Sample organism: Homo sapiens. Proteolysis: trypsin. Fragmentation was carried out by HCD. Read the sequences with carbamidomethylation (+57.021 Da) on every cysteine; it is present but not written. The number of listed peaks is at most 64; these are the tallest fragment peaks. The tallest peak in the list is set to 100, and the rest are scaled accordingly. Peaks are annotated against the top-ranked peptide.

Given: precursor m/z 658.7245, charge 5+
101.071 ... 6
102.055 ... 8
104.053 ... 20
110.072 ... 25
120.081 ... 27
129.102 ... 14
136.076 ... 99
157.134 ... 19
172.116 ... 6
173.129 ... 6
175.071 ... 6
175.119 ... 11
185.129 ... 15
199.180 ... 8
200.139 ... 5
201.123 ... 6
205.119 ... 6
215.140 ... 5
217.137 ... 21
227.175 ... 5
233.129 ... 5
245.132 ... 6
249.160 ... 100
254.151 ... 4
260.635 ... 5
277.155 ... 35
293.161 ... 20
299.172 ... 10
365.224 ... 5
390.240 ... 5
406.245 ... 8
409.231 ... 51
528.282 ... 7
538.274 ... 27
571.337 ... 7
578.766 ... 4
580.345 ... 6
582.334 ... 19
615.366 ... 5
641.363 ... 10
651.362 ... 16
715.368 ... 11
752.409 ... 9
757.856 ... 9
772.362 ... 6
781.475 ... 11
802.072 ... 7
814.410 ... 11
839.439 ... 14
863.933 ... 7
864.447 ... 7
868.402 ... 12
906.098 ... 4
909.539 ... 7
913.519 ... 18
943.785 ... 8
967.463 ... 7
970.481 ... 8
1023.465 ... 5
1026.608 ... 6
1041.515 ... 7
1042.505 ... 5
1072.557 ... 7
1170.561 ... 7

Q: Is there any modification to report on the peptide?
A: No, none.

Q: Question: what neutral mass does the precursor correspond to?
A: It comes to 3288.586 Da, via (m/z − 1.00728) × 5.

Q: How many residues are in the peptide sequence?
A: 28 residues in total.

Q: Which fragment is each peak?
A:
* 175.119 = y1 +R
* 409.231 = y3 +PH
* 205.119 = y3^2
* 538.274 = y4 +E
* 651.362 = y5 +I
* 752.409 = y6 +T
* 839.439 = y7 +S
* 970.481 = y8 +M
* 1041.515 = y9 +A
* 1170.561 = y10 +E
* 814.410 = y14^2
* 943.785 = y24^3
* 967.463 = y25^3 +A
* 277.155 = b2 +YI
* 390.240 = b3 +L
* 260.635 = y4-H2O^2
* 249.160 = a2
* 157.134 = int(LA-CO)
* 173.129 = int(IS-CO)
* 185.129 = int(LA)
* 199.180 = int(IL-CO)
* 201.123 = int(IS)
* 215.140 = int(TI)
* 227.175 = int(IL)
* 299.172 = int(LAN)
* 101.071 = immonium Q
* 102.055 = immonium E
* 104.053 = immonium M
* 110.072 = immonium H
* 120.081 = immonium F
* 136.076 = immonium Y

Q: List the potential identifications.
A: YILANIGDHFCQMVISEKEAMSTIEPHR, 99%

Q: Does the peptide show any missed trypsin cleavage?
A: 1, on the C-terminal side of K18.

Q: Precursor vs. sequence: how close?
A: Error in ppm: +4.0 (calculated m/z 658.7219).